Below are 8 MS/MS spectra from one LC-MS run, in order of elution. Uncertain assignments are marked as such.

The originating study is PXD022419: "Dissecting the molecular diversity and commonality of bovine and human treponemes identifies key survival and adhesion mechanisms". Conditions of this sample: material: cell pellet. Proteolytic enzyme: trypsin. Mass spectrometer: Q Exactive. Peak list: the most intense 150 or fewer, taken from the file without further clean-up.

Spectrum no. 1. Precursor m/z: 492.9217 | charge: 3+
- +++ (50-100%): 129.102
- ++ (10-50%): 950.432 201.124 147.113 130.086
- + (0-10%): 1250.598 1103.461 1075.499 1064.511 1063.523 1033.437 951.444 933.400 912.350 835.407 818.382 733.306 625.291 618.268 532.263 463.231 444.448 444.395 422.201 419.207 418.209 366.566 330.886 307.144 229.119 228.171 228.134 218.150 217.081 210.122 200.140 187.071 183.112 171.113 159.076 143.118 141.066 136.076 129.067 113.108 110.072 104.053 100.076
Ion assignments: 129.102 is y1-H2O, 147.113 is y1, 130.086 is y1-NH3, 201.124 is y2-NH3, 950.432 is y8, 835.407 is y7, 532.263 is y9++, 933.400 is y8-NH3, 818.382 is y7-NH3, 218.150 is y2, 418.209 is y7++, 104.053 is imm(M), 1063.523 is y9, 625.291 is y11++, 200.140 is y2-H2O, 463.231 is y4, 228.171 is b2
Possible identities: {"VKADIDTDRMNAK": "confident, 99%"}
Formula: C60H105N19O22S; Theoretical neutral mass: 1475.7402 Da; Error: +2.1 ppm; Backbone bonds with an ion: 7 of 12

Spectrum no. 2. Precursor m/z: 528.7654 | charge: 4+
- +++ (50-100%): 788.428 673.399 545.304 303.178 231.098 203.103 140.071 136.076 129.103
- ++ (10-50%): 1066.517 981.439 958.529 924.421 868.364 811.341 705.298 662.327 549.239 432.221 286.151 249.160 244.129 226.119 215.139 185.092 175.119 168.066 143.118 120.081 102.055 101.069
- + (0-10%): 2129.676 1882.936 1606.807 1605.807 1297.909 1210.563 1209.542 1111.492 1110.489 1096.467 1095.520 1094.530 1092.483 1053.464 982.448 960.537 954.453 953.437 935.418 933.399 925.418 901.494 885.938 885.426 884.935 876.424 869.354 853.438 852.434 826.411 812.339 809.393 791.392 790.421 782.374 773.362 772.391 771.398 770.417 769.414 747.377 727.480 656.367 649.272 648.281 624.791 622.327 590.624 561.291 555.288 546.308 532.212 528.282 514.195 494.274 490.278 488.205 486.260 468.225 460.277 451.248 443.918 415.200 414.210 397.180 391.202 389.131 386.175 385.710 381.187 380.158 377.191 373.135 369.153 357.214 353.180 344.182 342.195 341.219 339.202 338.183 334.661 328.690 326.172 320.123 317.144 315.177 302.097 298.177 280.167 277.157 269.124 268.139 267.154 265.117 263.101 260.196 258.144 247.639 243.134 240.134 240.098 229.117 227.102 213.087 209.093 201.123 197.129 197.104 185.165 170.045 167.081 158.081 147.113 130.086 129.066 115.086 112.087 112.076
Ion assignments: 203.103 is a2, 545.304 is y4, 788.428 is y6, 673.399 is y5, 136.076 is imm(Y), 303.178 is y2, 231.098 is b2, 120.081 is imm(F), 432.221 is y3, 958.529 is y8, 175.119 is y1, 102.055 is imm(E), 101.069 is imm(Q), 215.139 is int(EL-CO), 244.129 is int(DK), 249.160 is int(LY-CO), 286.151 is y2-NH3, 771.398 is y6-NH3, 112.087 is imm(R-NH3), 213.087 is b2-H2O, 1606.807 is y14 isotope, 201.123 is int(ID-CO), 243.134 is int(EL), 656.367 is y5-NH3, 414.210 is y3-H2O, 1605.807 is y14, 229.117 is int(ID), 277.157 is int(LY), 328.690 is y5-NH3++, 884.935 is y15++, 263.101 is int(DF), 876.424 is y15-NH3++, 344.182 is b3, 486.260 is int(DKLE), 490.278 is int(LYGR), 326.172 is b3-H2O, 357.214 is int(IDK), 385.710 is y6-H2O++, 546.308 is y4 isotope, 320.123 is int(GDF), 377.191 is int(YGR)
Possible identities: {"TELYGRGDFDGIDKLEQR": "confident, 99%"}
Formula: C91H142N26O32; Theoretical neutral mass: 2111.0283 Da; Error: +2.0 ppm; Backbone bonds with an ion: 10 of 17
Probable co-eluting peptide: HGSVIQFAVSGEDIK/3 at m/z 529.61, with 147.113 is y1, 260.196 is y2, 381.187 is b4, 494.274 is b5, 561.291 is y5, 622.327 is b6

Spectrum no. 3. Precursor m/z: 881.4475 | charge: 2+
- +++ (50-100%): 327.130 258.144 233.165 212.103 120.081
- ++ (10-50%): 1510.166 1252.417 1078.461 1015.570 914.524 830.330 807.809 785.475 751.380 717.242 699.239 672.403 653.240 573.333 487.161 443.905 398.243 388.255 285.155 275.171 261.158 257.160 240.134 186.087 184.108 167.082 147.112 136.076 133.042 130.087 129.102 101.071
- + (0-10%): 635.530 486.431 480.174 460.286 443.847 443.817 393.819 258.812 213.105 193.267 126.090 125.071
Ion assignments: 120.081 is imm(F), 258.144 is y2-NH3, 212.103 is int(PN), 327.130 is int(PND), 233.165 is a2, 129.102 is y1-H2O, 672.403 is y6, 573.333 is y5, 257.160 is y2-H2O, 147.112 is y1, 487.161 is int(PNDC[Carbamidomethyl]), 275.171 is y2, 261.158 is b2, 388.255 is y3, 1015.570 is y9, 285.155 is int(VNA), 133.042 is imm(C(cam)), 184.108 is int(PN-CO), 751.380 is y13++, 101.071 is imm(Q), 785.475 is y7, 186.087 is int(NA), 914.524 is y8, 130.087 is y1-NH3, 213.105 is int(PN) isotope
Possible identities: {"LFPNDC[Carbamidomethyl]TEIVNAIQK": "confident, 99%"}
Formula: C77H124N20O25S; Theoretical neutral mass: 1760.8767 Da; Error: +2.1 ppm; Backbone bonds with an ion: 9 of 14

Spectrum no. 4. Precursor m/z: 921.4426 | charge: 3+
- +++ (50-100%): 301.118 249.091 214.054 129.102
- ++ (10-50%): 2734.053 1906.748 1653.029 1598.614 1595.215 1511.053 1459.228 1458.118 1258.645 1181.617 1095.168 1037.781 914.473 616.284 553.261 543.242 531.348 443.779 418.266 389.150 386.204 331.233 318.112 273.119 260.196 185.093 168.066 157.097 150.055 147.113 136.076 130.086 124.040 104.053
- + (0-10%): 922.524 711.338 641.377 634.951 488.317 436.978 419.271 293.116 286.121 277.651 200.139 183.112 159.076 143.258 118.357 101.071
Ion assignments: 129.102 is y1-H2O, 249.091 is b2, 418.266 is y4, 318.112 is b3-H2O, 130.086 is y1-NH3, 147.113 is y1, 531.348 is y5, 260.196 is y2, 389.150 is b4-H2O, 185.093 is b2-CH4SO, 331.233 is y3, 136.076 is imm(Y), 273.119 is int(SAN), 386.204 is int(KEQ), 104.053 is imm(M), 101.071 is imm(Q), 419.271 is y4 isotope
Possible identities: {"TM[Oxidation]SANLMTAMKEQENGSYEVLSAIK": "fairly confident, 90%"}
Formula: C115H192N30O42S3; Theoretical neutral mass: 2761.2973 Da; Error: +3.2 ppm; Backbone bonds with an ion: 6 of 24

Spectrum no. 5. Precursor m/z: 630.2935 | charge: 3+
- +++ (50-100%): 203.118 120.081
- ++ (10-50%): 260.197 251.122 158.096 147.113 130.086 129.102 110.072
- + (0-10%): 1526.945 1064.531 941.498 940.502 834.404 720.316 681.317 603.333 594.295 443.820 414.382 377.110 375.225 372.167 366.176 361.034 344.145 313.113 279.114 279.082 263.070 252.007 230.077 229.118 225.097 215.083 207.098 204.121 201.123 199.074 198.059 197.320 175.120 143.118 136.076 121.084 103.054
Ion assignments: 120.081 is imm(F), 129.102 is y1-H2O, 260.197 is y2, 147.113 is y1, 251.122 is a2, 110.072 is imm(H), 130.086 is y1-NH3, 225.097 is int(SH), 263.070 is int(M[Oxidation]D), 940.502 is y8, 603.333 is y5, 377.110 is int(M[Oxidation]DN), 229.118 is int(ID), 279.114 is b2, 230.077 is int(DN), 344.145 is int(DID), 201.123 is int(ID-CO), 372.167 is int(FSH), 279.082 is int(MM[Oxidation]), 121.084 is imm(F) isotope, 366.176 is int(HID), 375.225 is y3, 941.498 is y8 isotope
Possible identities: {"FMM[Oxidation]DNFFSHIDIDLK": "fairly confident, 85%", "another sequence or form": "doubtful, 15%"}
Formula: C86H125N19O25S2; Theoretical neutral mass: 1887.8535 Da; Error: +2.7 ppm; Backbone bonds with an ion: 6 of 14

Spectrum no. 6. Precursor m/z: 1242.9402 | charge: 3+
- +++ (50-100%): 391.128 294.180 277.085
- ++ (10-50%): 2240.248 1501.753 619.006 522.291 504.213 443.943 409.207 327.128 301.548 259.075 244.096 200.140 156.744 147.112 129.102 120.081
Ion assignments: 294.180 is y2, 391.128 is b3, 277.085 is b2, 327.128 is b3-CH4SO, 504.213 is b4, 259.075 is b2-H2O, 147.112 is y1, 120.081 is imm(F), 522.291 is y4, 409.207 is y3, 129.102 is y1-H2O
Possible identities: {"M[Oxidation]ENINANINTNEITQENYSDALREQLAVIDFK": "tentative, 60%", "another sequence or form": "tentative, 40%"}

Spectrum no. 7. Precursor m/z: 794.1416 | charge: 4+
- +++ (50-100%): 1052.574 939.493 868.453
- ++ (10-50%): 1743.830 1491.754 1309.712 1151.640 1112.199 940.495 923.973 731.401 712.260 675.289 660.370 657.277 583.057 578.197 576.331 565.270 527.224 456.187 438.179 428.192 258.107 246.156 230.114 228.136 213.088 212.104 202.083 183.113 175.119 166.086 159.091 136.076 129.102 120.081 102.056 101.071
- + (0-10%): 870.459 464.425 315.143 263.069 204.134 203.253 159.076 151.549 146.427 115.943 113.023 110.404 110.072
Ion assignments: 939.493 is y9, 868.453 is y8, 1052.574 is y10, 527.224 is b5-NH3, 246.156 is y2, 731.401 is y7, 101.071 is a1, 660.370 is y6, 1151.640 is y11, 258.107 is int(QE), 159.091 is imm(W), 175.119 is y1, 456.187 is b4-NH3, 202.083 is int(SN), 1309.712 is y13, 657.277 is b6-H2O, 213.088 is b2-NH3, 940.495 is y9 isotope, 230.114 is b2, 675.289 is b6, 576.331 is y11++, 102.056 is imm(E), 212.104 is b2-H2O, 263.069 is int(M[Oxidation]D), 110.072 is imm(H), 159.076 is int(TG), 315.143 is int(GWA)
Possible identities: {"QTGWAMLASNSVQEVM[Oxidation]DSAVIAHAATLEAR": "fairly confident, 90%"}
Formula: C134H217N39O46S2; Theoretical neutral mass: 3172.5281 Da; Error: +2.9 ppm; Backbone bonds with an ion: 11 of 29

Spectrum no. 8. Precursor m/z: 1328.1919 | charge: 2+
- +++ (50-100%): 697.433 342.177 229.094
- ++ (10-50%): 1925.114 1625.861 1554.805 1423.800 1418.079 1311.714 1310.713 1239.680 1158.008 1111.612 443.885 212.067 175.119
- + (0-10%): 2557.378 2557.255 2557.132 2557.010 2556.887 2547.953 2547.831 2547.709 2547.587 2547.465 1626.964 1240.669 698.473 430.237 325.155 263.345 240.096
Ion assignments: 229.094 is b2, 697.433 is y6, 342.177 is b3, 1310.713 is y12, 1625.861 is y15, 1311.714 is y12 isotope, 1239.680 is y11, 1111.612 is y10, 212.067 is b2-NH3, 1423.800 is y13, 175.119 is y1, 325.155 is b3-NH3
Possible identities: {"NNILQQSTMAMLAQANTQPQAILR": "fairly confident, 90%"}
Formula: C111H191N35O36S2; Theoretical neutral mass: 2654.3632 Da; Error: +2.3 ppm; Backbone bonds with an ion: 9 of 23